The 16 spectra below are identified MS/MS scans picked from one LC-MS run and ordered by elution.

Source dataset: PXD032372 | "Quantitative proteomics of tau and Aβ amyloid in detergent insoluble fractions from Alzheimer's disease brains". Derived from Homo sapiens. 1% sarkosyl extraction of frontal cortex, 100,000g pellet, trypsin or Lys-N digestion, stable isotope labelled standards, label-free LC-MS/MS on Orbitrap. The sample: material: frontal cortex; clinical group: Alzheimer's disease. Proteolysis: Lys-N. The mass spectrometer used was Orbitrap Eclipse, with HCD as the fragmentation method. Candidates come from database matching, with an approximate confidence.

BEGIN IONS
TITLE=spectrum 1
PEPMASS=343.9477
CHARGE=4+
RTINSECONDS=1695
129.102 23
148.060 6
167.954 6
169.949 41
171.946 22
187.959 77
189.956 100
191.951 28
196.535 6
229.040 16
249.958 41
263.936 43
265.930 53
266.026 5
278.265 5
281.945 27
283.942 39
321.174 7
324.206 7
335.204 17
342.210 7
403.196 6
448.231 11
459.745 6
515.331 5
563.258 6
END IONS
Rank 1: KNVLINKDIRC[+57.0215] 0.90
Marked peaks:
448.231 → y3
342.210 → b3
324.206 → b3-H2O
563.258 → y4
403.196 → y6(2+)
459.745 → y7(2+)

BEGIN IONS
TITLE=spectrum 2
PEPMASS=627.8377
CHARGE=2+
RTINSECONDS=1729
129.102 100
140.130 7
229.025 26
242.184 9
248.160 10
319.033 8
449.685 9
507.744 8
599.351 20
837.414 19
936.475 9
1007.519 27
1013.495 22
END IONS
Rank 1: KLGPDDPNVAKT 0.90
Marked peaks:
1007.519 → b10
1013.495 → y10
837.414 → b8
248.160 → y2
936.475 → b9
242.184 → b2

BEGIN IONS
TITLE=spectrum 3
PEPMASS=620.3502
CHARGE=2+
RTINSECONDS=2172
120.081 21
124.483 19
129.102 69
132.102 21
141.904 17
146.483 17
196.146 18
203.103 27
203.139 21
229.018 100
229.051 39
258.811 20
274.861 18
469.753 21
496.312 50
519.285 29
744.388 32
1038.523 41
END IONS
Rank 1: KKEETQPPVAL 0.90
Marked peaks:
496.312 → y5
744.388 → b6
519.285 → b9(2+)
132.102 → y1
469.753 → b8(2+)
203.139 → y2

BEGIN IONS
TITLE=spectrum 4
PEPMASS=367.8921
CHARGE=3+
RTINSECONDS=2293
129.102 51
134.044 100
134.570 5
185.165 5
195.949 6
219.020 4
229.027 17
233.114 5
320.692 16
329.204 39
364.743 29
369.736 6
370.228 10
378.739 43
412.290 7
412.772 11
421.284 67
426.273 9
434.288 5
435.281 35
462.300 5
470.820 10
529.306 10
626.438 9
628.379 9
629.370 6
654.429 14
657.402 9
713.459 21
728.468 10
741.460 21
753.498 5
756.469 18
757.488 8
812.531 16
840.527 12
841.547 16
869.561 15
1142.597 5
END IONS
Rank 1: KSTLARVIVD 0.90
Marked peaks:
134.044 → y1
378.739 → b7(2+)
329.204 → b6(2+)
435.281 → b8(2+)
756.469 → b7
320.692 → b6-NH3(2+)
869.561 → b8
370.228 → b7-NH3(2+)
426.273 → b8-H2O(2+)
657.402 → b6
369.736 → b7-H2O(2+)
233.114 → y2

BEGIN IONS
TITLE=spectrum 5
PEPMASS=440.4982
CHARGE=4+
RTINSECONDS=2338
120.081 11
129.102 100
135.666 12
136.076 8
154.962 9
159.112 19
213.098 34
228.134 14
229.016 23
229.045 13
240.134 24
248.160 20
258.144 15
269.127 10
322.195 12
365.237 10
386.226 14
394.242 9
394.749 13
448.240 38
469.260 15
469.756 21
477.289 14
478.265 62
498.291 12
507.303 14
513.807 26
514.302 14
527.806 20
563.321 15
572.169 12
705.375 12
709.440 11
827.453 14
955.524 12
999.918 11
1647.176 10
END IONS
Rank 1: KTREGVVQGVASVAEKT 0.90
Marked peaks:
478.265 → b9(2+)
448.240 → y4
240.134 → int VAS-H2O
469.756 → b9-NH3(2+)
248.160 → y2
527.806 → b10(2+)
469.260 → b9-H2O(2+)
563.321 → b11(2+)
258.144 → int VAS
228.134 → int GVA
955.524 → b9
705.375 → y7

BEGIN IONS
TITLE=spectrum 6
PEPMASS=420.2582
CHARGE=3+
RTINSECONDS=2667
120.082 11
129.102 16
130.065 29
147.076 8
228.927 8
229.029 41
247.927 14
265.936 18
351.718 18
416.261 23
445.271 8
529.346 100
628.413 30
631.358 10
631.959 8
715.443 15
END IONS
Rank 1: KKWTSVIRLQ 0.99
Marked peaks:
529.346 → y4
628.413 → y5
416.261 → y3
129.102 → b2(2+)
715.443 → y6
631.358 → b5
147.076 → y1

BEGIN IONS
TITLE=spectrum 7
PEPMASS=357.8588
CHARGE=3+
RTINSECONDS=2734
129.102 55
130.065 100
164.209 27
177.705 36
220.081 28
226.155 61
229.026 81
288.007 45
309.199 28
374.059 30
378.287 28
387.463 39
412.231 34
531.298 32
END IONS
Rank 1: KPWEPKWT 0.90
Marked peaks:
226.155 → b2
412.231 → b3
531.298 → y4

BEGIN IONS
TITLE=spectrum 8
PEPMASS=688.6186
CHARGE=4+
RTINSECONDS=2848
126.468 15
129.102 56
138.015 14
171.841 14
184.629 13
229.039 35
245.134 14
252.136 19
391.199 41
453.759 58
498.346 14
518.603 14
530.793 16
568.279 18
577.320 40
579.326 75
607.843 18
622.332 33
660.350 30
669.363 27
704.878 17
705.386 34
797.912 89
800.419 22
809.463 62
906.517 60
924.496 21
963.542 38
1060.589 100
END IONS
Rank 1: KAADRLPNLSSPSAEGPPGPPSGPAPRK 0.90
Marked peaks:
1060.589 → y11
797.912 → b16(2+)
579.326 → y12(2+)
809.463 → y8
906.517 → y9
453.759 → y9(2+)
129.102 → y1-H2O
577.320 → b11(2+)
963.542 → y10
660.350 → b13-H2O(2+)
669.363 → b13(2+)
252.136 → int GPP
704.878 → b14(2+)
530.793 → y11(2+)

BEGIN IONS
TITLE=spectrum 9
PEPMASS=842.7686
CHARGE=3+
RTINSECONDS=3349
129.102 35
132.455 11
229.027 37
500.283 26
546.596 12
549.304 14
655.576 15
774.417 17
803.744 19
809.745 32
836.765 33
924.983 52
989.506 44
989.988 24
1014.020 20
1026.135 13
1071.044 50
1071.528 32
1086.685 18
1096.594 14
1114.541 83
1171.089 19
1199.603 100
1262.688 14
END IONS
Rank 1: KGLSYETAENPRPVGQLADRPEV 0.90
Marked peaks:
1199.603 → y22(2+)
1114.541 → y20(2+)
924.983 → y17(2+)
1071.044 → y19(2+)
989.506 → y18(2+)
836.765 → p-H2O(3+)
500.283 → y4
1014.020 → b19(2+)
1171.089 → y21(2+)
774.417 → y14(2+)
549.304 → b5

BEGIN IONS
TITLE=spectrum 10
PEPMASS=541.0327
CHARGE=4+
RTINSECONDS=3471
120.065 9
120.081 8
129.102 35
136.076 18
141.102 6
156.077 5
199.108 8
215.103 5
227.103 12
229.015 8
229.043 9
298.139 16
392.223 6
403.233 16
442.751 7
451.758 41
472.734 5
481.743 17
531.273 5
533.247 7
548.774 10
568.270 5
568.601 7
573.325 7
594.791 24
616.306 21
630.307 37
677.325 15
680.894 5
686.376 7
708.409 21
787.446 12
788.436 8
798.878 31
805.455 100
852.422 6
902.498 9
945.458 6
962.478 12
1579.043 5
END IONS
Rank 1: KVEC[+57.0215]GPKYPEAPPSVRFVT 0.90
Marked peaks:
805.455 → y7
451.758 → y8(2+)
630.307 → b11(2+)
594.791 → b10(2+)
708.409 → y6
136.076 → Imm-Y
481.743 → b8(2+)
298.139 → int PEA
403.233 → y7(2+)
227.103 → int PE
962.478 → b8
787.446 → y7-H2O
120.065 → y1
902.498 → y8
120.081 → Imm-F
788.436 → y7-NH3
199.108 → int PE-CO
442.751 → y8-H2O(2+)
945.458 → b8-NH3
472.734 → b8-H2O(2+)

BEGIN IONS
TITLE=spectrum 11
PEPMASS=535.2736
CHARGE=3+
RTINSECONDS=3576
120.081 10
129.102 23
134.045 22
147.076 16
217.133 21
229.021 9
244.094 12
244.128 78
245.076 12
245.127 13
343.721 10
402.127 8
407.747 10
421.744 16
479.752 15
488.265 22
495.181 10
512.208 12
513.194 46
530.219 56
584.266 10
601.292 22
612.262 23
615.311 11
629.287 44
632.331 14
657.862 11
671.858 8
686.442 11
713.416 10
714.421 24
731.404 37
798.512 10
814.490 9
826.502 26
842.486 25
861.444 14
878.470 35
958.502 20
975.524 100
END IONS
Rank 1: KDDNGVPFVRTIQD 0.99
Marked peaks:
975.524 → y8
244.128 → b2
530.219 → b5
513.194 → b5-NH3
629.287 → b6
731.404 → y6
878.470 → y7
612.262 → b6-NH3
134.045 → y1
601.292 → a6
488.265 → y8(2+)
217.133 → int PF-CO
958.502 → y8-NH3
479.752 → y8-NH3(2+)
861.444 → y7-NH3
632.331 → y5
245.127 → int PF
244.094 → y2-H2O
245.076 → y2-NH3
512.208 → b5-H2O
615.311 → b11(2+)
120.081 → Imm-F
671.858 → b12(2+)
402.127 → int DDNG

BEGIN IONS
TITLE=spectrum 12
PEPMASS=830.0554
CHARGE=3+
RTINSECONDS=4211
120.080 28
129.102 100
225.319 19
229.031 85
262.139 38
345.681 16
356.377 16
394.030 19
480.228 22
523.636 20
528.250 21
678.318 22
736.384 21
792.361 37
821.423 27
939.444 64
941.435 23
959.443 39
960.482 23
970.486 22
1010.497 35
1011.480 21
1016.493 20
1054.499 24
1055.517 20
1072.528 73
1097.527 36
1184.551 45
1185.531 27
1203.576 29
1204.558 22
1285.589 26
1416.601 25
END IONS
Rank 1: KDLNSQADSLMTSSAFDTSQVKD 0.90
Marked peaks:
1072.528 → b10
939.444 → y8
1184.551 → y11
959.443 → b9
262.139 → y2
792.361 → y7
1097.527 → y10
1010.497 → y9
1203.576 → b11
120.080 → Imm-F
1285.589 → y12
1054.499 → b10-H2O
941.435 → b9-H2O
480.228 → b9(2+)
528.250 → b10-NH3(2+)
1055.517 → b10-NH3

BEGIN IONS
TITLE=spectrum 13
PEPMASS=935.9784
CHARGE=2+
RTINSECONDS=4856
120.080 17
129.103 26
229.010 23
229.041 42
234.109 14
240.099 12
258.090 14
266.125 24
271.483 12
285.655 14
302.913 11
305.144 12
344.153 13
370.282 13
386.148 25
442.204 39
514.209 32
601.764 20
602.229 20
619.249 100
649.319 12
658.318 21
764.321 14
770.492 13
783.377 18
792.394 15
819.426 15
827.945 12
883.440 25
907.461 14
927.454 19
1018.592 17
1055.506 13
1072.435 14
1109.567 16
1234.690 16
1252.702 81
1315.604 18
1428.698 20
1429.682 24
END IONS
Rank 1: KKLPVGFTFSFPC[+57.0215]QQS 0.90
Marked peaks:
619.249 → y5
1252.702 → b11
514.209 → int PC[+57.0215]QQ
386.148 → int PC[+57.0215]Q
602.229 → y5-NH3
927.454 → p-NH3(2+)
1018.592 → b9
120.080 → Imm-F
1234.690 → b11-H2O
819.426 → b14(2+)
234.109 → y2
344.153 → y3-H2O
770.492 → b7
370.282 → b3

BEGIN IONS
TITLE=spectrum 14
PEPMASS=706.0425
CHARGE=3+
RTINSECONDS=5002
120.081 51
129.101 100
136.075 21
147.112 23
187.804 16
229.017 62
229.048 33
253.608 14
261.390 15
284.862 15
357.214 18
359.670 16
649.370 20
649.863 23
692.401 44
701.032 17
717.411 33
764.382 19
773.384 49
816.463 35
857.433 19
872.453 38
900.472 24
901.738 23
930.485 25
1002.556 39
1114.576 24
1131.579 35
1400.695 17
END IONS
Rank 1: KEVTWEVLEGEVEKEALK 0.90
Marked peaks:
129.101 → y1-H2O
773.384 → b6
1002.556 → y9
872.453 → b7
1131.579 → y10
717.411 → y6
1114.576 → b9
147.112 → y1
357.214 → b3

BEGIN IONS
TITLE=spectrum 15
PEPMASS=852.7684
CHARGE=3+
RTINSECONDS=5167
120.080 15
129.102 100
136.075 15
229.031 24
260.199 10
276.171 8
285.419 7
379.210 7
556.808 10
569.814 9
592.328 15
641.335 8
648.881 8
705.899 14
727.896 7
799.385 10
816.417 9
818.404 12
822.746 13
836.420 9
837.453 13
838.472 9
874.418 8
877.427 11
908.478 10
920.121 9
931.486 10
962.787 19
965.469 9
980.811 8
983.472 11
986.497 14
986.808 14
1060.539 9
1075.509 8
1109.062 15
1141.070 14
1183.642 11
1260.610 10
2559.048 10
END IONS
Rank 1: KFPNRLNLEAINYM[+15.9949]AADGDFKI 0.90
Marked peaks:
136.075 → Imm-Y
120.080 → Imm-F
592.328 → b10(2+)
1141.070 → y20(2+)
705.899 → b12(2+)
818.404 → y8-H2O
1183.642 → b10
260.199 → y2
556.808 → b9(2+)
836.420 → y8
276.171 → b2
1075.509 → b19(2+)
648.881 → b11(2+)

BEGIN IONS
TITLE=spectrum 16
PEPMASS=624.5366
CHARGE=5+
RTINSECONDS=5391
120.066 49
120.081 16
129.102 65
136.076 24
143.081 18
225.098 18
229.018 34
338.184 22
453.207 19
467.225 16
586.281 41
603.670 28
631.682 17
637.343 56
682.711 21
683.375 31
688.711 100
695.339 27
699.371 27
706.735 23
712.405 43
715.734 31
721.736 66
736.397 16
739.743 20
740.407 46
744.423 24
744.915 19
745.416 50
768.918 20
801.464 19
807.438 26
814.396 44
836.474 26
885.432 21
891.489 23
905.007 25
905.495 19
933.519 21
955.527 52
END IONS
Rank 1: KNSPLVSRLTLYDIAHTPGVAADLSHIET 0.90
Marked peaks:
688.711 → b19(3+)
721.736 → b20(3+)
955.527 → b17(2+)
745.416 → b21(3+)
120.066 → y1
814.396 → y7
586.281 → y5
603.670 → b16(3+)
699.371 → y6
836.474 → b15(2+)
807.438 → b23(3+)
905.007 → b16(2+)
136.076 → Imm-Y
744.423 → b13(2+)
338.184 → int LSH
885.432 → y8
453.207 → int DLSH
225.098 → int SH
143.081 → int AA
467.225 → int SHIE